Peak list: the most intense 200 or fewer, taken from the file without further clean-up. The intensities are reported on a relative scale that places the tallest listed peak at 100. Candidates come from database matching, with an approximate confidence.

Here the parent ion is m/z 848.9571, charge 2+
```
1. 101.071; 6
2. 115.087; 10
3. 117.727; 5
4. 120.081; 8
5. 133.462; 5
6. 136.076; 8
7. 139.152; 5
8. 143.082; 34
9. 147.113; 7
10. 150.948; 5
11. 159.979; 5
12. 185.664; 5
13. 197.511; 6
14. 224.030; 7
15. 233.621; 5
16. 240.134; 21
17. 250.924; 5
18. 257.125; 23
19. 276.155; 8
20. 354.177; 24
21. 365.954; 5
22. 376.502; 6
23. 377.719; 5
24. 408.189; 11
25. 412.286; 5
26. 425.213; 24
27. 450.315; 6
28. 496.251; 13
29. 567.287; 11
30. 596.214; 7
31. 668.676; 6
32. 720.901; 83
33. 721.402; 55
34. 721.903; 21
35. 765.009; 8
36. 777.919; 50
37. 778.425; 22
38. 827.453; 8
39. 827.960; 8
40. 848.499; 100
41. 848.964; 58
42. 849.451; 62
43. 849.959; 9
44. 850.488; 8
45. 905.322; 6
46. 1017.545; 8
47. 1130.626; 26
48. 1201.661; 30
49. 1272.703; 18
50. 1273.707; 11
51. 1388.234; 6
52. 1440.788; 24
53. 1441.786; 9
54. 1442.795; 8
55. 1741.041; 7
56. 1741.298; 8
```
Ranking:
* (carb)-VNPAAALEELEKIEK: secure, 99%
Theoretical neutral mass: 1695.9043 Da; Mass error: -2.7 ppm; Matched intensity: 64%; Bond coverage: 9 of 14; Protein: U3 small nucleolar RNA-associated protein 14 homolog A (UTP14A, Q9BVJ6); Residues whose order the peaks leave open: E8-I13
Marked peaks: 147.113 [y1], 276.155 [y2], 1017.545 [y8], 1130.626 [y9], 1201.661 [y10], 1272.703 [y11], 1440.788 [y13], 720.901 [y13(2+)], 777.919 [y14(2+)], 143.082 [b1], 257.125 [b2], 354.177 [b3], 425.213 [b4], 496.251 [b5], 567.287 [b6], 408.189 [b4-NH3], 115.087 [a1], 848.964 [prec(2+)], 240.134 [internal-PAA], 721.402 [y13(2+) M+1], 721.903 [y13(2+) M+2], 778.425 [y14(2+) M+1], 1273.707 [y11 M+1], 1441.786 [y13 M+1], 1442.795 [y13 M+2]

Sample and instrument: The sample comes from Homo sapiens. The sample: material: cells; strain: 143B.TK- and its rho0 derivative (mixed); method: SILAC labelling, Q Exactive; silac mix: rho0 cells versus parental 143B.TK- cells. Proteins were cut into peptides with trypsin. MS2 fragmentation method: HCD.